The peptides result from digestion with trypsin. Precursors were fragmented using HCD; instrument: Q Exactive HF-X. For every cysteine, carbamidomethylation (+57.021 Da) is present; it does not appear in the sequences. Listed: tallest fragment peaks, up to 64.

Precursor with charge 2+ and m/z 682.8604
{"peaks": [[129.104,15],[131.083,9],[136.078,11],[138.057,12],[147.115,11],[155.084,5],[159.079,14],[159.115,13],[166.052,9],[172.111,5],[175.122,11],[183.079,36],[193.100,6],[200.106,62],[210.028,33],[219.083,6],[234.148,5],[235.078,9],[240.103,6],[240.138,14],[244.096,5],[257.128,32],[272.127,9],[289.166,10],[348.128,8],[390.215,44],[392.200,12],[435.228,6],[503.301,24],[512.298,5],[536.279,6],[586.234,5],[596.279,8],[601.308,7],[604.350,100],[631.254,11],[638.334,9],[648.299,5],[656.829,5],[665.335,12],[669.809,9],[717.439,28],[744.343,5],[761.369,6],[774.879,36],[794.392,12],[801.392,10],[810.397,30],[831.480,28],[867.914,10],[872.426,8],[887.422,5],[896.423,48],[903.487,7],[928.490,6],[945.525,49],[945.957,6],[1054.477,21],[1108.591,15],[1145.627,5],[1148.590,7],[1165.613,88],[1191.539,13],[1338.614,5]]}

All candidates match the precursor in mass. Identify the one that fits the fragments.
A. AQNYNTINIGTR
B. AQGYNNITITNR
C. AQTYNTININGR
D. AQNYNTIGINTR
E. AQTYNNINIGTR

Option B.

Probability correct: 99%
Fragment annotation: 136.078: immonium Y, 172.111: a2, 175.122: y1, 183.079: b2-NH3, 200.106: b2, 240.103: b3-NH3, 257.128: b3, 289.166: y2, 390.215: y3, 503.301: y4, 604.350: y5, 631.254: b6-NH3, 638.334: y11-H2O++, 717.439: y6, 744.343: b7-NH3, 761.369: b7, 831.480: y7, 928.490: y8-NH3, 945.525: y8, 1108.591: y9, 1148.590: y10-NH3, 1165.613: y10
Looks chimeric with: ASVGDAPIFHGSGSTETSNSK, charge 3, m/z 683.66; its peaks: 147.115: y1, 159.079: b2, 234.148: y2, 435.228: y4, 536.279: y5, 1054.477: y11, 1191.539: y12, 1338.614: y13